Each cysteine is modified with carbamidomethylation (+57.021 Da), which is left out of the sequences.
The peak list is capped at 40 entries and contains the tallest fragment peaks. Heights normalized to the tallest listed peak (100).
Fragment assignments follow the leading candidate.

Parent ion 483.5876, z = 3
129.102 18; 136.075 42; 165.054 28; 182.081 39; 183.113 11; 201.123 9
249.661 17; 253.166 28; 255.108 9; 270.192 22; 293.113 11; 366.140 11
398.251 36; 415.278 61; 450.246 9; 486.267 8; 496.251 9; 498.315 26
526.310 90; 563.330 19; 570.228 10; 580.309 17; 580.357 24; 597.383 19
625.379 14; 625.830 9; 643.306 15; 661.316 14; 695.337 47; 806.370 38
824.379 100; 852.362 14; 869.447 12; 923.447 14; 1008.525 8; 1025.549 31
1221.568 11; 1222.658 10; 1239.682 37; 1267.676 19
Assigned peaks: 136.075: Y immonium; 182.081: y1; 253.166: b2-NH3; 270.192: b2; 293.113: y2-H2O; 398.251: b3; 498.315: a4; 526.310: b4; 580.309: y4; 597.383: a5; 625.379: b5; 625.830: b10-NH3++; 695.337: y5; 806.370: y6-H2O; 824.379: y6; 869.447: b7; 923.447: y7; 1008.525: b8-NH3; 1025.549: b8; 1239.682: a10; 1267.676: b10
Candidates, best first:
* LRQQVEDRLEY - 0.99
Modifications: none
Chemical formula: C62H101N19O21
Theoretical neutral mass: 1447.7419 Da
Mass error: -0.7 ppm
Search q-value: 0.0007
Protein: Nucleolar protein 56 (nol-56, Q21276)
Location: 403-413
Neutral mass: 1447.741 Da
Order taken from the database: L1-R2, L9-E10

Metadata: The sample was sourced from Caenorhabditis elegans. Conditions of this sample: strain: syp-4::ha(ie29); gfp::cosa-1(meIs8); genotype: HA-tagged SYP-4, GFP-tagged COSA-1; material: meiotic nuclei from germline; time: young adult (48 hours after L1); medium: peptone-enriched nematode growth medium with E. coli OP50; treatment: bait: anti-HA antibody (SYP-4::HA); extract: anti-HA immunoprecipitation, in-gel digestion. Proteolysis: chymotrypsin.